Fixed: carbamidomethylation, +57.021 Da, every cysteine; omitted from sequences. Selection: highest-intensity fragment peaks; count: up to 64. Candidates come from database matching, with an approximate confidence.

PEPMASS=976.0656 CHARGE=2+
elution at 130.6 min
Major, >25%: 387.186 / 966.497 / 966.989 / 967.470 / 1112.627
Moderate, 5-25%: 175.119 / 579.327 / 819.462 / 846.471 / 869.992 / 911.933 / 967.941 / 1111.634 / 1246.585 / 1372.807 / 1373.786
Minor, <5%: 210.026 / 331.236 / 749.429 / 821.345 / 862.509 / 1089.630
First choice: IVTHQGLLSSKDVELAIK (strong)
Modifications: none | Formula: C87H151N23O27 | Calculated monoisotopic mass: 1950.1150 Da | Mass error: +0.9 ppm | Explained intensity: 23% | Backbone bonds with an ion: 7 of 17 | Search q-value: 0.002 | Protein: Integration host factor subunit beta (ihfB, P0A128) | Measured neutral mass: 1950.117 Da | Order taken from the database: I1-V2, H4-Q5, G6-L7, S9-L15, I17-K18
Peak assignments: 331.24 is y3, 579.33 is b5, 749.43 is b7, 819.46 is y15++, 846.47 is b16++, 862.51 is b8, 869.99 is y16++, 1089.63 is y10, 1372.81 is y13

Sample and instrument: The material is from Pseudomonas putida KT2440. For digestion, trypsin was used. The instrument was LTQ Orbitrap XL.